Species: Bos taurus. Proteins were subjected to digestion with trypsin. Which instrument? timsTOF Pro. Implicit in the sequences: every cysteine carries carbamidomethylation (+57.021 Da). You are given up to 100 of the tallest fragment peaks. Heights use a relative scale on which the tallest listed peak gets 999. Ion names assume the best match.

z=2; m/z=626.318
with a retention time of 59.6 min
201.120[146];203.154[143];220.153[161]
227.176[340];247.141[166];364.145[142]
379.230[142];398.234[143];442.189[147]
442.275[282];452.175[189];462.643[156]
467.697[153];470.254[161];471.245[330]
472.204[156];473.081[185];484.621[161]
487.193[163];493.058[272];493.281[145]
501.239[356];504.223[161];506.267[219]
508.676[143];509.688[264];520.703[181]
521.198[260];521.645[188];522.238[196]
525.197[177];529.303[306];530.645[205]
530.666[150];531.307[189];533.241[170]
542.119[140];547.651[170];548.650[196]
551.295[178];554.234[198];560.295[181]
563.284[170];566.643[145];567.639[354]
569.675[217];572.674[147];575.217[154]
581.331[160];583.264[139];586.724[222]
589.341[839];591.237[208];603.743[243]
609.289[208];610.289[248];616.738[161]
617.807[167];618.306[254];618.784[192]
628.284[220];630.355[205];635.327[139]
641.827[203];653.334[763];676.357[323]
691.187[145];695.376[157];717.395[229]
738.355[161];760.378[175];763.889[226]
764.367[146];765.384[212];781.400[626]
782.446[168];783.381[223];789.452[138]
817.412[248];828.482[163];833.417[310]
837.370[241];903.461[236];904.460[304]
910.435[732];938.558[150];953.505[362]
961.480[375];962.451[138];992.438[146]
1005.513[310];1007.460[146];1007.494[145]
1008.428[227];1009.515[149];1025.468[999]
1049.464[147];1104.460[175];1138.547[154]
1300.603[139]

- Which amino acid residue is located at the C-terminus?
  That is arginine (R).

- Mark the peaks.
  y4 at 506.267 | y5 at 653.334 | y6 at 781.400 | y7 at 910.435 | y8 at 1025.468 | y9 at 1138.547 | b2 at 227.176 | b4 at 471.245 | b7 at 817.412 | y4-CH4SO at 442.275 | y5-CH4SO at 589.341 | y6-NH3 at 764.367 | y8-H2O at 1007.460 | y8-NH3 at 1008.428 | prec-NH3++ at 617.807 | prec-NH3++ isotope at 618.306

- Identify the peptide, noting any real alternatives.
  * LLDEQFAM[+15.9949]LR [99%]

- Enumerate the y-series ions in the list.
  y4, y5, y6, y7, y8 and y9.

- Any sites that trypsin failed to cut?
  None were missed.

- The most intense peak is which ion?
  The annotation at m/z 1025.468 is y8, which stands for the last 8 residues (DEQFAMLR), charge 1+.